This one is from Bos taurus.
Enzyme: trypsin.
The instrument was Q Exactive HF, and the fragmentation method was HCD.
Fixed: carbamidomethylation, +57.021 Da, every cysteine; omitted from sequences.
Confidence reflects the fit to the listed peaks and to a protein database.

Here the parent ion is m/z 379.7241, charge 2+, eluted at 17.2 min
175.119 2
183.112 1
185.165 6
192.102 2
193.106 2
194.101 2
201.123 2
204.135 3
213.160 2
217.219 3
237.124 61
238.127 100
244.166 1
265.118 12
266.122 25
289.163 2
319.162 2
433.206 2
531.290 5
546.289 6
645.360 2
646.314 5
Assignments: [(204.135, "y2 +GK"), (319.162, "y3 +D"), (433.206, "y4 +N"), (546.289, "y5 +I"), (645.360, "y6 +V"), (213.160, "b2 +LV"), (185.165, "a2")]
Match: LVINDGK (prob. 90%)
Modifications: none; Monoisotopic mass: 757.4334 Da; Error: +0.3 ppm; Protein: Adenosine 5'-monophosphoramidase HINT2 (HINT2, Q8SQ21); Species: Bos taurus; Residues whose order the peaks leave open: G6-K7